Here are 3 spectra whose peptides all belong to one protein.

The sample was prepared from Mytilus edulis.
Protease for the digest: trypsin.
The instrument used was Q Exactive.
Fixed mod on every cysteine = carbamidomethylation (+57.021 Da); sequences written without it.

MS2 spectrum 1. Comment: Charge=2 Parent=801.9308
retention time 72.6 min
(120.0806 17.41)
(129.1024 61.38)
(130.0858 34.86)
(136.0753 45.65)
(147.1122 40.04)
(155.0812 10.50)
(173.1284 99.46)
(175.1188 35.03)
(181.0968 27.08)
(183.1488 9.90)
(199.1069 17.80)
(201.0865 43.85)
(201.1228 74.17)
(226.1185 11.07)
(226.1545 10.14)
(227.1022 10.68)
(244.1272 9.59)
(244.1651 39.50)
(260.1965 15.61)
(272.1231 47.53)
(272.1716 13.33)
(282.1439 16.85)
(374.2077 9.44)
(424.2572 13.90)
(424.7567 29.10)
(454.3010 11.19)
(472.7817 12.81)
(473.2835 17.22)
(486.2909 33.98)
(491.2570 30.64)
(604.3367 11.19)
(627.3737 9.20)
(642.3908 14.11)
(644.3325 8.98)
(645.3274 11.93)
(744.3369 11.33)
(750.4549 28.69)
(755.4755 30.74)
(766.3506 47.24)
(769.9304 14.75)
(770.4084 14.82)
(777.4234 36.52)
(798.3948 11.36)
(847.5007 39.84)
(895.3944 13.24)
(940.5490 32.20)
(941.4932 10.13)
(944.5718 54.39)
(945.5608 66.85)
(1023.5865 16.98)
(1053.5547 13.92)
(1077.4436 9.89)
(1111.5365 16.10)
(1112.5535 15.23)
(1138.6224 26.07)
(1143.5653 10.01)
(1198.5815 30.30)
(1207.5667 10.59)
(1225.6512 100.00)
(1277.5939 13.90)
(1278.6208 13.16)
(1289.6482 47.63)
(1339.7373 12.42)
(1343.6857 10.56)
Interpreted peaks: 147.11 y1, 260.20 y2, 486.29 y4, 642.39 y5, 755.48 y6, 940.55 y8, 1289.65 y11, 645.33 y11²⁺, 201.12 b2, 129.10 y1-H2O, 130.09 y1-NH3, 1023.59 y9-CH4SO, 1138.62 y10-CH4SO, 1225.65 y11-CH4SO, 173.13 a2, 769.93 precursor-CH4SO²⁺
Proposed peptide: SLISDM(ox)NALRPEIK
Estimated confidence: very high

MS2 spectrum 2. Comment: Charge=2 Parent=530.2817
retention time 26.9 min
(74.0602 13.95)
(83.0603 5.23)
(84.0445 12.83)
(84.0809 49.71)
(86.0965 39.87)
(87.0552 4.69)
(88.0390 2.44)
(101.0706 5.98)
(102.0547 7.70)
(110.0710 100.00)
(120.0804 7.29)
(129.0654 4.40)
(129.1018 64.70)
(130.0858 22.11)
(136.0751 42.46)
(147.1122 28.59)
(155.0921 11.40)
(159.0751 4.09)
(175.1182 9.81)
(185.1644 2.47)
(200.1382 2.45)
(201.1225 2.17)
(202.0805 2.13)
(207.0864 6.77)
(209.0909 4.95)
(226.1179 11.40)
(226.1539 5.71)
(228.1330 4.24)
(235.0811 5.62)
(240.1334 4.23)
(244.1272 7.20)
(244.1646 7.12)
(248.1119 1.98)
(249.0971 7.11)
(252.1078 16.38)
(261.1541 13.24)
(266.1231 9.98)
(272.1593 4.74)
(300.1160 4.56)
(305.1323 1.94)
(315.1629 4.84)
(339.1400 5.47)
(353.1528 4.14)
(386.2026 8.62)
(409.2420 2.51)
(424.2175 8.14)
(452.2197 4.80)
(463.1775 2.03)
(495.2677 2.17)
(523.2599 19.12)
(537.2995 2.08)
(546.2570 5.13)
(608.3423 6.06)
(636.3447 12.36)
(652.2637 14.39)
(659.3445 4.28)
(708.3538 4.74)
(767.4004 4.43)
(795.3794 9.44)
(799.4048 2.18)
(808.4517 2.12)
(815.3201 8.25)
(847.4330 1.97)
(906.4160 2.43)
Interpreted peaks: 147.11 y1, 261.15 y2, 424.22 y3, 537.30 y4, 608.34 y5, 808.45 y7, 252.11 b2, 339.14 b3, 452.22 b4, 523.26 b5, 636.34 b6, 799.40 b7, 129.10 y1-H2O, 130.09 y1-NH3, 244.13 y2-NH3, 235.08 b2-NH3, 495.27 a5, 201.12 internal-SL, 202.08 internal-NS, 272.16 internal-SLA, 315.16 internal-NSL, 386.20 internal-NSLA, 84.08 K-NH3 immonium, 86.10 L/I immonium, 87.06 N immonium, 110.07 H immonium, 136.08 Y immonium
Proposed peptide: HNSLAIYNK
Estimated confidence: very high

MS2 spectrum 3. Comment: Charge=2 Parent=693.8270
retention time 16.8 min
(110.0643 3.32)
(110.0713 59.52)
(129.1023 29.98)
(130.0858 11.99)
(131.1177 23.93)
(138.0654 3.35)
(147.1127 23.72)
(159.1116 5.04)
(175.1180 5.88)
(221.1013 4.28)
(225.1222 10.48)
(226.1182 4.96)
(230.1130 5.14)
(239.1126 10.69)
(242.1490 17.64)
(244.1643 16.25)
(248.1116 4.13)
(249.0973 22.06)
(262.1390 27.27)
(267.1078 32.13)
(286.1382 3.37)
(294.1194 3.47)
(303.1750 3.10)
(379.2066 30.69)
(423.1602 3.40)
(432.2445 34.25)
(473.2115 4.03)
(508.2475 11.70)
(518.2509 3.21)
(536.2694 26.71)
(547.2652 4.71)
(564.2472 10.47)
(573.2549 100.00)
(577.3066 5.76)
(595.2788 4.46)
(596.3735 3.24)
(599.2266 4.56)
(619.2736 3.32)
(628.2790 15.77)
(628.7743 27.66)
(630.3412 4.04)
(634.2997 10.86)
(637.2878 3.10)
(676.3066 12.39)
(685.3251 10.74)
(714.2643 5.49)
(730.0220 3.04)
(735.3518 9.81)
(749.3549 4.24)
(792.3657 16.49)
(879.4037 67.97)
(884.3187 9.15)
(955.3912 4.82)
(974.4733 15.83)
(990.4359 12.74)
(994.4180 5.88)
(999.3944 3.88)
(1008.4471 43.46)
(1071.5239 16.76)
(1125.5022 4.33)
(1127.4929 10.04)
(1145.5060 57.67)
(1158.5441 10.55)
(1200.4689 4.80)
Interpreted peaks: 147.11 y1, 262.14 y2, 432.24 y4, 547.27 y5, 634.30 y6, 735.35 y7, 792.37 y8, 879.40 y9, 1008.45 y10, 1145.51 y11, 573.25 y11²⁺, 637.29 y12²⁺, 242.15 b2, 379.21 b3, 508.25 b4, 595.28 b5, 1125.50 b11, 129.10 y1-H2O, 130.09 y1-NH3, 990.44 y10-H2O, 1127.49 y11-H2O, 564.25 y11-H2O²⁺, 628.28 y12-H2O²⁺, 628.77 y12-NH3²⁺, 225.12 b2-NH3, 994.42 b10-H2O, 685.33 precursor-NH3²⁺, 239.11 internal-HE-CO, 249.10 internal-HE-H2O, 267.11 internal-HE, 286.14 internal-DGL, 110.07 H immonium
Proposed peptide: IQHESGTSDGLDK
Estimated confidence: very high

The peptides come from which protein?
PIK3R1_2_3 (MEDL_24458, A0A8S3S046).